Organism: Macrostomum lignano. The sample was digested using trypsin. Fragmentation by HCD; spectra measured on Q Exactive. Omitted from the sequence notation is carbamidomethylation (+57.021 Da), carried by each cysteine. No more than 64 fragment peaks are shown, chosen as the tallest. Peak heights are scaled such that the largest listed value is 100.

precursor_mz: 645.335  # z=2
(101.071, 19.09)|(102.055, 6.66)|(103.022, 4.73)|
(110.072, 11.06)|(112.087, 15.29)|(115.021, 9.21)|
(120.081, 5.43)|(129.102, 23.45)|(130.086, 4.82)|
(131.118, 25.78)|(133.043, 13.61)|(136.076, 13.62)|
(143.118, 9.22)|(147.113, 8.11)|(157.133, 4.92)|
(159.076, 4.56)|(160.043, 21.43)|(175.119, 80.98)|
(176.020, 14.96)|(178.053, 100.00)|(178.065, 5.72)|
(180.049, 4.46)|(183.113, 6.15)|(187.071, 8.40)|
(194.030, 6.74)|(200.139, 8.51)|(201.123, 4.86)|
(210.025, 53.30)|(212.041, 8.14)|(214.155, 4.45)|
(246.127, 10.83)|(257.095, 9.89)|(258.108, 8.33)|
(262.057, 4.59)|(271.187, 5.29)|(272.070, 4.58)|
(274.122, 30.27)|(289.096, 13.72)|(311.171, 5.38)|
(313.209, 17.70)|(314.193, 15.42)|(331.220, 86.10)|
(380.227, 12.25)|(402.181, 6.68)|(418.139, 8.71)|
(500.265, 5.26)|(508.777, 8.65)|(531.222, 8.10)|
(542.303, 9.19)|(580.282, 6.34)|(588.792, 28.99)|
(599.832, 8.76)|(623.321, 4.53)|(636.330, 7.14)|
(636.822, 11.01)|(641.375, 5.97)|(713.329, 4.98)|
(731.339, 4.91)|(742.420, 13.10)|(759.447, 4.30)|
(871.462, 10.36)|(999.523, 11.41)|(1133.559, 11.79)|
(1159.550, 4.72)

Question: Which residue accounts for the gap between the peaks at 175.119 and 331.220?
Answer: Observed 156.101, residue mass 156.101, matched to arginine (R).

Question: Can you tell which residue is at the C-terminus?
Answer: Arginine [R].

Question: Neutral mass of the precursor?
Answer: 1288.655 Da, found by subtracting 1.00728 from the m/z and multiplying the difference by 2.

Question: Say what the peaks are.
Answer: 331.220 (y2), 175.119 (y1), 274.122 (b2), 588.792 (y9++), 101.071 (immonium Q), 313.209 (y2-H2O), 314.193 (y2-NH3), 112.087 (immonium R-NH3), 289.096 (CQ internal), 133.043 (immonium C(cam)), 742.420 (y6-NH3), 380.227 (y6++), 999.523 (y8-NH3), 636.822 (parent-NH3++), 246.127 (a2), 871.462 (y7-NH3), 542.303 (y4-NH3), 418.139 (CQE internal), 508.777 (y8++), 258.108 (QE internal), 531.222 (b4), 636.330 (parent-H2O++), 402.181 (b3), 102.055 (immonium E), 580.282 (y9-NH3++), 183.113 (TV-H2O internal), 641.375 (y5-NH3), 500.265 (y8-NH3++), 713.329 (b6-H2O), 731.339 (b6), 201.123 (TV internal), 1159.550 (y9-NH3), 759.447 (y6)

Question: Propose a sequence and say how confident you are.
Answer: {"ICQETVIDRR": "very high"}

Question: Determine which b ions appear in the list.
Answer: b2, b3, b4 and b6.